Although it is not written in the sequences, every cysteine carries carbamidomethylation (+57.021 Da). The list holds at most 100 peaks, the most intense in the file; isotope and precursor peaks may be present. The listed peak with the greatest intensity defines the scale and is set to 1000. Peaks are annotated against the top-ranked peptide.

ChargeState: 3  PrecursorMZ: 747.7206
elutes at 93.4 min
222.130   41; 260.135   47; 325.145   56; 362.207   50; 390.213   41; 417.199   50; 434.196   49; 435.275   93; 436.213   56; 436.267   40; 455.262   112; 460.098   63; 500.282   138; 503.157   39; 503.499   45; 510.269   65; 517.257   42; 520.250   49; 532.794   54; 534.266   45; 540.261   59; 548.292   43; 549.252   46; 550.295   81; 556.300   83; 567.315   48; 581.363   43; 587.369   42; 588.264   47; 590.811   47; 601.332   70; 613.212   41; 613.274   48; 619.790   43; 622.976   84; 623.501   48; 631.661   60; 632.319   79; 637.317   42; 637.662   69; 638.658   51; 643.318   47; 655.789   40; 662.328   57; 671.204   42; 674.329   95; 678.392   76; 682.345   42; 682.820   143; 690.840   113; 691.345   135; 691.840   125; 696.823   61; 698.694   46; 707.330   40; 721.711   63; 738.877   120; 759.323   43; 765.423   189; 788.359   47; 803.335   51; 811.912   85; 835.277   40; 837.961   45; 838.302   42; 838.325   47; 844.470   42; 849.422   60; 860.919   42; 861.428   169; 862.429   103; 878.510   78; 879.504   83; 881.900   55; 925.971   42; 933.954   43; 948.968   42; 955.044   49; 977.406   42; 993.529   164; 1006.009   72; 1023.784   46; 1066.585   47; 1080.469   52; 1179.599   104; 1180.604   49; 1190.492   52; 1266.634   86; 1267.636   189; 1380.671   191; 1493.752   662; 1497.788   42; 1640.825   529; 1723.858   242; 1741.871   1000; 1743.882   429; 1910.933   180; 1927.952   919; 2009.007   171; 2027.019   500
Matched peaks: 435.28 = y3 +FLR | 550.30 = y4 +D | 678.39 = y5 +K | 765.42 = y6 +S | 878.51 = y7 +L | 993.53 = y8 +D | 532.79 = y9^2 +A | 1179.60 = y10 +D | 1266.63 = y11 +S | 1380.67 = y12 +N | 690.84 = y12^2 | 1493.75 = y13 +I | 1640.83 = y14 +F | 1741.87 = y15 +T | 1927.95 = y16 +W | 643.32 = y16^3 | 2027.02 = y17 +V | 500.28 = b4 | 601.33 = b5 +T | 811.91 = y14-H2O^2 | 1723.86 = y15-H2O | 1910.93 = y16-NH3 | 2009.01 = y17-H2O | 362.21 = int TFI | 534.27 = int VWTF | 691.35 = y12^2+i | 1180.60 = y10+i
Ranked matches:
#1 TLVWTFINSDADLSKDFLR | 0.99
PTMs: none; Theoretical neutral mass: 2240.1477 Da; Matched intensity: 56%; Residues the ladder does not order: T1-L2, F17-R19

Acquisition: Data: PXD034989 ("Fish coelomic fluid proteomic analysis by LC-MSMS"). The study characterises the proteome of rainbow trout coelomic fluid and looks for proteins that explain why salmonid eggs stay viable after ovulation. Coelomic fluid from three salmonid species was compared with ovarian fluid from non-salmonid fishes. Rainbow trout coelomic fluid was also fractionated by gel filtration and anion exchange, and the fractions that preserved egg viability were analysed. Proteolytic enzyme: trypsin. Instrument: timsTOF Pro.